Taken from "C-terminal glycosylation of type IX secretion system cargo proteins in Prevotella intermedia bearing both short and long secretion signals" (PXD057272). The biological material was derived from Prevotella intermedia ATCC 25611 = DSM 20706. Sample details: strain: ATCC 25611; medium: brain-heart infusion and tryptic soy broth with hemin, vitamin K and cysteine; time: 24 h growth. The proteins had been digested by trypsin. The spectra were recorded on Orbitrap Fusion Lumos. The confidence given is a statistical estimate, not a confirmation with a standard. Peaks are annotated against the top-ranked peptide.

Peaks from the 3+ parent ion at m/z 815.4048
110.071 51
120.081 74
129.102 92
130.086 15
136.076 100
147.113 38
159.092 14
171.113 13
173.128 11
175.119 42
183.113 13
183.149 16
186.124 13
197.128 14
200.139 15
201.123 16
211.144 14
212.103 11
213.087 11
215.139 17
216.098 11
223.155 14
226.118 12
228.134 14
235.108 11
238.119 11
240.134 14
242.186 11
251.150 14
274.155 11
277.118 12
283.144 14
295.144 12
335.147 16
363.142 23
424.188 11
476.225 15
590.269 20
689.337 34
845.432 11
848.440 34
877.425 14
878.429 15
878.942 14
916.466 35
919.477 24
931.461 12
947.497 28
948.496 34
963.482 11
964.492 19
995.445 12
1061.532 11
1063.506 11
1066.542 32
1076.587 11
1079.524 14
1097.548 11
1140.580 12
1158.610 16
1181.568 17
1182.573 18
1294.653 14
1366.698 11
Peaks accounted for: 175.12 = y(1); 848.44 = y(7); 919.48 = y(8); 1066.54 = y(9); 1181.57 = y(10); 1294.65 = y(11); 363.14 = b(3); 476.23 = b(4); 590.27 = b(5); 689.34 = b(6); 845.43 = b(8); 916.47 = b(9); 1079.52 = b(10); 335.15 = a(3); 200.14 = int(LN-CO); 212.10 = int(NP); 223.16 = int(HL-CO); 228.13 = int(LN); 235.11 = int(AY); 251.15 = int(HL); 110.07 = imm. H; 120.08 = imm. F; 136.08 = imm. Y; 1182.57 = y(10) isotope
Candidate sequences: {"[-18.0106]-ENHLNVVGAYALDFAGYKNNPR": "45%"}
Measured neutral mass: 2443.193 Da